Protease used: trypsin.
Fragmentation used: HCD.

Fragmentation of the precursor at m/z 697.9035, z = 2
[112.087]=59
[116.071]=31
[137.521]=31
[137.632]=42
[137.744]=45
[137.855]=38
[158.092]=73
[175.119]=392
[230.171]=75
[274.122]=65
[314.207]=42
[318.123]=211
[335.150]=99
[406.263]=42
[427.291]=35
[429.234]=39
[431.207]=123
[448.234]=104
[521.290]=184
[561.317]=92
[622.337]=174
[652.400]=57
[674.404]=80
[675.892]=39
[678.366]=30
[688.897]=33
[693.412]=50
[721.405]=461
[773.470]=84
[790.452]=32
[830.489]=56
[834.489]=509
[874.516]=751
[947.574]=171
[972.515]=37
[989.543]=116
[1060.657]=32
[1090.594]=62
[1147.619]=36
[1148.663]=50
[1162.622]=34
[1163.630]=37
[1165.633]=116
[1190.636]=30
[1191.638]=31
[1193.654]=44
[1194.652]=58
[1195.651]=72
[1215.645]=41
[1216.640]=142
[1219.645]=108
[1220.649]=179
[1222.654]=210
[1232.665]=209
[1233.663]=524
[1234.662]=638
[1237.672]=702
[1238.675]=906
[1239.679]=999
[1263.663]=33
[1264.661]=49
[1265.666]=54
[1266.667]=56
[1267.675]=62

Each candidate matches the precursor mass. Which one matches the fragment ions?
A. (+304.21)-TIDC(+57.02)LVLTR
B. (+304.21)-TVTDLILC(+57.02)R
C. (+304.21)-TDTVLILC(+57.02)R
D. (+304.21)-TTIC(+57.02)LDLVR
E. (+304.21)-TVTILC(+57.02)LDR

C fits best. In terms of matched b and y ions, the counts are 3 for A, 11 for B, 15 for C, 3 for D and 3 for E.

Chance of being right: 99%
Peak identities: [(874.516, "y(7)+"), (834.489, "b(5)+"), (721.405, "b(4)+"), (175.119, "y(1)+"), (318.123, "y(2)-NH3+"), (521.290, "b(2)+"), (622.337, "b(3)+"), (947.574, "b(6)+"), (431.207, "y(3)-NH3+"), (989.543, "y(8)+"), (448.234, "y(3)+"), (335.150, "y(2)+"), (561.317, "y(4)+"), (773.470, "y(6)+"), (674.404, "y(5)+"), (158.092, "y(1)-NH3+"), (112.087, "imm. R-NH3"), (693.412, "a(4)+"), (314.207, "int TVL"), (406.263, "b(1)+"), (429.234, "int DTVL"), (972.515, "y(8)-NH3+"), (427.291, "int TVLI"), (688.897, "p-H2O++"), (1060.657, "b(7)+")]